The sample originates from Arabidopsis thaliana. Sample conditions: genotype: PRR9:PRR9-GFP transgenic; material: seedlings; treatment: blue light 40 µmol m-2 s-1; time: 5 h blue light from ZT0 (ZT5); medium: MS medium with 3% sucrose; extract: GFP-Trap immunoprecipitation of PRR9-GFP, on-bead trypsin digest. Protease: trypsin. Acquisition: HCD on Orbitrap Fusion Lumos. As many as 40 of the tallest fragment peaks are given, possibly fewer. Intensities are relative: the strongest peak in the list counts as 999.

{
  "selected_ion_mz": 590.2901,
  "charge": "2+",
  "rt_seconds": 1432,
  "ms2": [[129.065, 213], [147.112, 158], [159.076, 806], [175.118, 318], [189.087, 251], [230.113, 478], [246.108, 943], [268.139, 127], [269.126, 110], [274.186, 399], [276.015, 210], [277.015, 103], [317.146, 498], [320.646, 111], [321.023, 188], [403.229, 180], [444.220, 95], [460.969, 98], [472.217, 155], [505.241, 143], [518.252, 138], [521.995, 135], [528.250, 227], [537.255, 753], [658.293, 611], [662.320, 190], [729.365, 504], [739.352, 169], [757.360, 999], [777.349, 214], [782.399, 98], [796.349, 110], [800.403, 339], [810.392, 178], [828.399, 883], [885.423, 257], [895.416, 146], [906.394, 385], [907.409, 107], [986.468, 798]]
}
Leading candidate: [Carbamidomethyl]-ARVYDDEVR [fair, 80%]
Peak assignments: y_1 = 175.118 | y_2 = 274.186 | y_3 = 403.229 | y_4 = 518.252 | y_5++ = 317.146 | y_6 = 796.349 | y_7 = 895.416 | b_1 = 129.065 | b_5 = 662.320 | b_6 = 777.349 | b_7 = 906.394 | b_2-NH3 = 268.139